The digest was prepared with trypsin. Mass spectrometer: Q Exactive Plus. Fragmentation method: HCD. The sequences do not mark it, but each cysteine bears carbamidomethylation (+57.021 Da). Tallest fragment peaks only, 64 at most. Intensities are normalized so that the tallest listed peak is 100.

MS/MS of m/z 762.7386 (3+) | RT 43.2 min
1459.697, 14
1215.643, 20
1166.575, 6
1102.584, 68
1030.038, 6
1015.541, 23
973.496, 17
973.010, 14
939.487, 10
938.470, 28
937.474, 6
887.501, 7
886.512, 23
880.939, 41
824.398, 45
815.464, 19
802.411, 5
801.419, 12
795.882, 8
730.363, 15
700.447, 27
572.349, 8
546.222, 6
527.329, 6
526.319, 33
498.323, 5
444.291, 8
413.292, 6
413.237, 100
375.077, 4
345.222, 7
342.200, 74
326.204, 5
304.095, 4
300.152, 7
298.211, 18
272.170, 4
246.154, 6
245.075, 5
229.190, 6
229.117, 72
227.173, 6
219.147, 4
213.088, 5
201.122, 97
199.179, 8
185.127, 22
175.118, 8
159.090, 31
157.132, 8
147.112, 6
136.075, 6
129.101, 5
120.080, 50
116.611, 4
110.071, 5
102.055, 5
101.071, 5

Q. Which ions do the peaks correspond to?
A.
b4	413.237
a2	201.122
b3	342.200
b2	229.117
y10	1102.584
y15++	824.398
y16++	880.939
b5	526.319
y6	700.447
y8	886.512
y9	1015.541
int(IA)	185.127
y11	1215.643
y7	815.464
int(IIA)	298.211
y13++	730.363
y18++	973.010
int(II-CO)	199.179
y1	175.118
y4	444.291
int(IA-CO)	157.132
y14++	795.882
y5	572.349
y3	345.222
y2	246.154
int(II)	227.173
y17++	937.474
int(DE)	245.075
immonium Q	101.071
a5	498.323
immonium E	102.055
int(GMD)	304.095

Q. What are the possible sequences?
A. DIIAILGMDELSEADKQVVAR (99%)

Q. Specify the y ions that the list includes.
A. y1, y2, y3, y4, y5, y6, y7, y8, y9, y10, y11, y13, y14, y15, y16, y17 and y18.

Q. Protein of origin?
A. ATP synthase subunit beta (atpD, Q9KNH5), residues 380 to 400.

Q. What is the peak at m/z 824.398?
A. m/z 824.398: y15++, the last 15 residues (GMDELSEADKQVVAR), charge 2+.